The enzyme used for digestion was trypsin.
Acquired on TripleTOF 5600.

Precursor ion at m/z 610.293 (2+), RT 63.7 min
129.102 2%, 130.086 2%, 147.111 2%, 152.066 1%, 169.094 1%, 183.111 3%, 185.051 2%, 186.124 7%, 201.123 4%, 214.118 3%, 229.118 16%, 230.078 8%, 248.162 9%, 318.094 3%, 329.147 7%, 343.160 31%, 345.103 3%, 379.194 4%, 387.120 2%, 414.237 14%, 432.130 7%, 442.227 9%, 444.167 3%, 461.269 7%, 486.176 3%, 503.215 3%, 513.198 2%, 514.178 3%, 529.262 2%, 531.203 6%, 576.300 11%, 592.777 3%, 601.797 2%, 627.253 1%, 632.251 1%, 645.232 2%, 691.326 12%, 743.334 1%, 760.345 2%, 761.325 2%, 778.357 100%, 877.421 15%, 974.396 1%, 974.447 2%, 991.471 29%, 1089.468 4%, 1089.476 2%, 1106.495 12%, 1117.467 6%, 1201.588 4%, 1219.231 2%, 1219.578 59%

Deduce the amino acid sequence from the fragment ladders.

Converting the precursor at m/z 610.293 (2+) to neutral mass gives 1218.571 Da.

y ladder (C-terminus first), start = water + proton (19.018):
y1 147.111: +128.093 = K
y2 248.162: +101.051 = T
y4 461.269: +213.107 = a gap, perhaps G + R, or N + V
y5 576.300: +115.031 = D
y6 691.326: +115.026 = D
y7 778.357: +87.031 = S
y8 877.421: +99.064 = V
y9 991.471: +114.050 = N
y10 1106.495: +115.024 = D
From the last y ion to the whole peptide (MH+): 113.08 = L/I

b series, read from the N-terminus, starting from a proton (1.007):
b2 229.118: +228.111 = a gap, perhaps D + L/I, or E + V, or M + P
b3 343.160: +114.042 = N
b4 442.227: +99.067 = V
b5 529.262: +87.035 = S

Partial sequence: LDNVSDD{213.107}TK. Each L may be isoleucine.

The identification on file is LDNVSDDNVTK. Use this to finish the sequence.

Gap 213.107 -> NV (213.111)
Total: 1218.573 Da calculated, 1218.571 Da from the precursor.

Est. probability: 0.99
Matched peaks: y1-18 129.102, y1-17 130.086, y1 147.111, internal NV-28 186.124, a2 201.123, internal NV 214.118, b2 229.118, internal DN 230.078, y2 248.162, internal SDD 318.094, internal DNV 329.147, b3 343.160, internal DDN 345.103, a4 414.237, b4 442.227, y4 461.269, b5 529.262, y5 576.300, b6-17 627.253, y6 691.326, y7-18 760.345, y7-17 761.325, y7 778.357, y8 877.421, y9-17 974.447, y9 991.471, y10-17 1089.468, y10 1106.495, precursor 1219.578